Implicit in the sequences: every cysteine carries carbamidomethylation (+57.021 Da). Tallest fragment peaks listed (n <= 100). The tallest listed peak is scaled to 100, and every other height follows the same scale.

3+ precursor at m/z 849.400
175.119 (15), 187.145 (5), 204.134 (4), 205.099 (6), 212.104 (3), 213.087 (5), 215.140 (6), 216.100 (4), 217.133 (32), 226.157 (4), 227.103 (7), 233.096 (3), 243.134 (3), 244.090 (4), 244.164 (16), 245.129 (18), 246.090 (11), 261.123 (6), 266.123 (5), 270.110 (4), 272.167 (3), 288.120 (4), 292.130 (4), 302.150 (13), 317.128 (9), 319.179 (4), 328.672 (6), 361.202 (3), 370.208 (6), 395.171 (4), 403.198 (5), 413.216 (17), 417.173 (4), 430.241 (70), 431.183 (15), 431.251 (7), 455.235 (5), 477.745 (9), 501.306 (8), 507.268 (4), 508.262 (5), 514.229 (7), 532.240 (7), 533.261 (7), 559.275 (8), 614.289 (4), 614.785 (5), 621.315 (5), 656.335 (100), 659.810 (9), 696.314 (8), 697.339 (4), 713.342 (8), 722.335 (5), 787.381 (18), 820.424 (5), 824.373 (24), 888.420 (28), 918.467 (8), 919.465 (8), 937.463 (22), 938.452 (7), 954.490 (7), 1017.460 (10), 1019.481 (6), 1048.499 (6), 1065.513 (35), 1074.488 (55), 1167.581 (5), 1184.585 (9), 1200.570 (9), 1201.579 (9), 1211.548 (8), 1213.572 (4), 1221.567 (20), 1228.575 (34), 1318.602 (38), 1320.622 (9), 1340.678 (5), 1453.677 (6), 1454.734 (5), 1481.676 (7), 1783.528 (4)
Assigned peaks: 175.119 [y1] | 205.099 [int(TM-CO)] | 215.140 [int(LE-CO)] | 217.133 [int(PF-CO)] | 227.103 [int(PE)] | 233.096 [int(TM)] | 243.134 [int(LE)] | 245.129 [int(PF)] | 246.090 [b2] | 261.123 [int(YP)] | 266.123 [int(HQ)] | 270.110 [int(GET-H2O)] | 288.120 [int(GET)] | 292.130 [int(QY)] | 302.150 [int(PFG)] | 317.128 [b3] | 328.672 [y6++] | 370.208 [int(QLQ)] | 413.216 [y4-NH3] | 430.241 [y4] | 507.268 [int(HQLQ)] | 532.240 [int(PFGET)] | 533.261 [b9++] | 559.275 [y5] | 614.785 [b10++] | 656.335 [y6] | 659.810 [y12++] | 696.314 [b6] | 787.381 [y7] | 824.373 [b7] | 888.420 [y8] | 937.463 [b8] | 1017.460 [y9] | 1048.499 [b9-NH3] | 1065.513 [b9] | 1074.488 [y10] | 1211.548 [b10-NH3] | 1221.567 [y11] | 1228.575 [b10] | 1318.602 [y12] | 1481.676 [y13]
Top candidate: MNALEHQLQYPFGETMPEPGTR
Reliability: high
Mods: none
Share of listed intensity explained: 73%
Backbone bonds with an ion: 16 of 21
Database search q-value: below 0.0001
Source protein: Metallo-beta-lactamase superfamily protein (Rmet_0101, Q1LS89)
Protein's organism: Cupriavidus metallidurans

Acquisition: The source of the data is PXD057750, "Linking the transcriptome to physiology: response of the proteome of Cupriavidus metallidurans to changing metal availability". The sample was sourced from Cupriavidus metallidurans CH34. Sample details: medium: Tris-buffered mineral salt medium with sodium gluconate. The proteins were cleaved with trypsin. Acquisition: HCD on Orbitrap Exploris 480.